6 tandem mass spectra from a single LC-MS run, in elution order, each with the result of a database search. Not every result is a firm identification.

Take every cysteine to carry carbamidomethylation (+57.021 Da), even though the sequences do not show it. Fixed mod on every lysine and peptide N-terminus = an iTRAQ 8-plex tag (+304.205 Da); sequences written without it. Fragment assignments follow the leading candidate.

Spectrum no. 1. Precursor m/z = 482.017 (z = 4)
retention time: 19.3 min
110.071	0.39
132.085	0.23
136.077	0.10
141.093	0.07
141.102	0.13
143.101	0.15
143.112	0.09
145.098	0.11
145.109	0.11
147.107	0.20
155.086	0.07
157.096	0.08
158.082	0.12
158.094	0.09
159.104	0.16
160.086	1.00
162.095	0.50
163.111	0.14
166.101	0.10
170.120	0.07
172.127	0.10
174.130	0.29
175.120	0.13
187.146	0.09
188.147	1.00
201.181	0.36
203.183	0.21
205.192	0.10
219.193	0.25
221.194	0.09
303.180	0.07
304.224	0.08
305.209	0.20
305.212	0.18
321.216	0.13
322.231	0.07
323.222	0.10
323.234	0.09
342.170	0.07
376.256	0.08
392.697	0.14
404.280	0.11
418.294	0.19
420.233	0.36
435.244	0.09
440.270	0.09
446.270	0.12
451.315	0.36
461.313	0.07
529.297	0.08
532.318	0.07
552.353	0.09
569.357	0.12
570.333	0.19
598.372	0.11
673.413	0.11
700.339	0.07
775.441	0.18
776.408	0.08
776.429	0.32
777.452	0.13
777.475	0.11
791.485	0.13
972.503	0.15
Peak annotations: none made
First choice: not identified

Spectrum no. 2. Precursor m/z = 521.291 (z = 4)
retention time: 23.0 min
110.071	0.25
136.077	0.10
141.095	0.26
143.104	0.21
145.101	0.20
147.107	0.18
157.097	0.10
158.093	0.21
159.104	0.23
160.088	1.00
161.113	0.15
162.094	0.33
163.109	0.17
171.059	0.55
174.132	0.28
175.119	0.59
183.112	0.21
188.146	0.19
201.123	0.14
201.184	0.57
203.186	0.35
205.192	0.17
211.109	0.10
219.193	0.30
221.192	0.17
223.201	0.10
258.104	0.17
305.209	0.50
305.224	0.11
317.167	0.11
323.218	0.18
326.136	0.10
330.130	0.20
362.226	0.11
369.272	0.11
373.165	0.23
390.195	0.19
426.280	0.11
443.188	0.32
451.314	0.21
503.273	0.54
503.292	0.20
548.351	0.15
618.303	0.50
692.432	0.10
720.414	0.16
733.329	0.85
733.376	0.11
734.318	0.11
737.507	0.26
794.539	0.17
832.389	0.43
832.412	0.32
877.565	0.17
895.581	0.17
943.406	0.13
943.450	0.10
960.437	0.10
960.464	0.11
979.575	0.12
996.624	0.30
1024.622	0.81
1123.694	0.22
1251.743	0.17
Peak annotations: none made
First choice: no peptide assigned

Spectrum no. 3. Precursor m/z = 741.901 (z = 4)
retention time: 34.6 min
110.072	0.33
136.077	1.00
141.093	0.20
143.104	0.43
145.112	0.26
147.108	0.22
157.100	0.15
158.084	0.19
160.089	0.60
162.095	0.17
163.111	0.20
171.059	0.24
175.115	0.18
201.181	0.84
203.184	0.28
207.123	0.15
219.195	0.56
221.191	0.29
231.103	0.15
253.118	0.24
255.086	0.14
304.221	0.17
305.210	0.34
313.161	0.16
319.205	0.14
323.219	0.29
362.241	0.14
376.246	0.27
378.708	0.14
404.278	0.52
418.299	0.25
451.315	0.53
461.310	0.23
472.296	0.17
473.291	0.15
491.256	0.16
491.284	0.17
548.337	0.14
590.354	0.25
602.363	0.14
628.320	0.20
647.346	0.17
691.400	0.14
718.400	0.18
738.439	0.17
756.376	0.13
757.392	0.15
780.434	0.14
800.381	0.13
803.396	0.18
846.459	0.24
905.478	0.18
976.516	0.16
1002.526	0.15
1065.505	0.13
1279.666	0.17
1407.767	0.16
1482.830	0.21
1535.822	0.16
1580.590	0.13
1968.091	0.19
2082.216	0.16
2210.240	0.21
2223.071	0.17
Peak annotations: none made
First choice: no confident match

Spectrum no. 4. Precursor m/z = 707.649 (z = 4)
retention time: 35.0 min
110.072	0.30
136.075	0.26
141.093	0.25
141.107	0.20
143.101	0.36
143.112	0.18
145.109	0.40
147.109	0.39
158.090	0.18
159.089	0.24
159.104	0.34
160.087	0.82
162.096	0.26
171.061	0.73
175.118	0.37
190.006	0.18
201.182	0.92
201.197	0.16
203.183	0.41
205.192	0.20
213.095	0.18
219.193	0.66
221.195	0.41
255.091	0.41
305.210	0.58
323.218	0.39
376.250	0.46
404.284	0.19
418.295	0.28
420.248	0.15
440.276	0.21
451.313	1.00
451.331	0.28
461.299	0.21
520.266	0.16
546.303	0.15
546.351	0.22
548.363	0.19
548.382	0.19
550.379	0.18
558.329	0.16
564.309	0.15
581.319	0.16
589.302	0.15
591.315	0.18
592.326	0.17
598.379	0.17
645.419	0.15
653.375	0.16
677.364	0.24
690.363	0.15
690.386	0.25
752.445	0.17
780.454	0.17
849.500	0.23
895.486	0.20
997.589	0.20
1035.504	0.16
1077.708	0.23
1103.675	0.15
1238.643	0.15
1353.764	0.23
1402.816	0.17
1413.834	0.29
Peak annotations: none made
First choice: none found

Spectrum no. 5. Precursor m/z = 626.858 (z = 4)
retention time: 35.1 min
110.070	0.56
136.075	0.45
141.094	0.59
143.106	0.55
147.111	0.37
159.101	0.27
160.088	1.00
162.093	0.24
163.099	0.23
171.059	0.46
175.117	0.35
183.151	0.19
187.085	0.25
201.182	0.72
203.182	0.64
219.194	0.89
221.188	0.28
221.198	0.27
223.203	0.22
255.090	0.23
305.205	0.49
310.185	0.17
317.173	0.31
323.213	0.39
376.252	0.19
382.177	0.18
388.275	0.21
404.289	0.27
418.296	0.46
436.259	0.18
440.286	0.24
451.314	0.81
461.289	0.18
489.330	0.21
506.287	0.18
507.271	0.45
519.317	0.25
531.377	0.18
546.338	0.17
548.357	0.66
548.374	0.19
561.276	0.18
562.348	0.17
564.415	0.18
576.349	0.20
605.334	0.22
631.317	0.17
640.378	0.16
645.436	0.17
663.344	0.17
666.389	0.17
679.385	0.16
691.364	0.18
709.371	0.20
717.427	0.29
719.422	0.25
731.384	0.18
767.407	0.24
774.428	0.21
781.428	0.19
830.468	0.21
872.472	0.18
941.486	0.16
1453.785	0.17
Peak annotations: 323.213 y3(2+), 418.296 b1, 451.314 y1, 489.330 b2, 548.374 y2, 605.334 y8(2+), 645.436 y3, 767.407 y11(2+)
First choice: LAGQPVTAPRQTTSM(ox)PPK
Confidence in the match: 55%

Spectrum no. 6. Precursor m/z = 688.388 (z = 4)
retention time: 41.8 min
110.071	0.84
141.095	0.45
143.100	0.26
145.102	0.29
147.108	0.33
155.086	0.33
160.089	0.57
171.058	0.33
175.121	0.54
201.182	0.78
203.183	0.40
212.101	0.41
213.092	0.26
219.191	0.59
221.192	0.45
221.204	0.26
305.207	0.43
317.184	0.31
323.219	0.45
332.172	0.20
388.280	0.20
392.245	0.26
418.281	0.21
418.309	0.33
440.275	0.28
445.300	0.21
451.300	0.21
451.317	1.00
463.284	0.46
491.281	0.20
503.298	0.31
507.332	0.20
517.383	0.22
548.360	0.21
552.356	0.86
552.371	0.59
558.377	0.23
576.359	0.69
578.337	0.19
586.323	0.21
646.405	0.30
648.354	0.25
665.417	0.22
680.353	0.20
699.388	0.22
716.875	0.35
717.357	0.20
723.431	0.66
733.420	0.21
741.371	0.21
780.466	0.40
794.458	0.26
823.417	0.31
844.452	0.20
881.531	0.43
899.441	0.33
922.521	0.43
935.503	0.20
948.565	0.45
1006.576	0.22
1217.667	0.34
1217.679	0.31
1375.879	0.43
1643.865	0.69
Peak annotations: none made
First choice: no reliable match

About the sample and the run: The biological material was derived from Mus musculus. Conditions of this sample: material: cultured fibroblast cells; time: 24 h treatment; medium: DMEM with 10% fetal bovine serum; mixed in run: normal NIH-3T3 and Ras-transformed NIH-3T3 cells treated with vehicle (DMSO), geldanamycin, PU-H71 or pochoxime A. The proteins had been digested by trypsin. The peptides were measured on TripleTOF 5600.